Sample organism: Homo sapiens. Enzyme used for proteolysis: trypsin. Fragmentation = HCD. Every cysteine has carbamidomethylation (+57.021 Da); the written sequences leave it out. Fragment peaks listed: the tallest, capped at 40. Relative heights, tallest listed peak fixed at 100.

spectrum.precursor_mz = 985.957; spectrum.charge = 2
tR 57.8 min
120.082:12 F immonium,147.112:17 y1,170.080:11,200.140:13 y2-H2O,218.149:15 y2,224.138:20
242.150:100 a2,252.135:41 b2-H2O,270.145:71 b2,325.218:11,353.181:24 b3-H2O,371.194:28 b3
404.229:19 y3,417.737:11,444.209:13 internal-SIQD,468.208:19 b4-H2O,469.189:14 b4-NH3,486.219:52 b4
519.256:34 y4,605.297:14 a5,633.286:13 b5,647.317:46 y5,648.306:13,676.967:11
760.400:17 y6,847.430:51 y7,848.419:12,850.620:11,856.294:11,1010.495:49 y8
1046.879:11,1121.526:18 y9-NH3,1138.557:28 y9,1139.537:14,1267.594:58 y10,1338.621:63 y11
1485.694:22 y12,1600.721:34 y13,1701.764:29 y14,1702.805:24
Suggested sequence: (+42.01)-NLTDFAEQYSIQDWAK (prob. 0.99)
PTMs: acetylation on the N-terminus
Molecular formula: C89H127N21O30
Theoretical neutral mass: 1969.9058 Da
Protein match: Apolipoprotein B-100 (APOB, P04114)
Measured neutral mass: 1969.899 Da
Residues the ladder does not order: N1-L2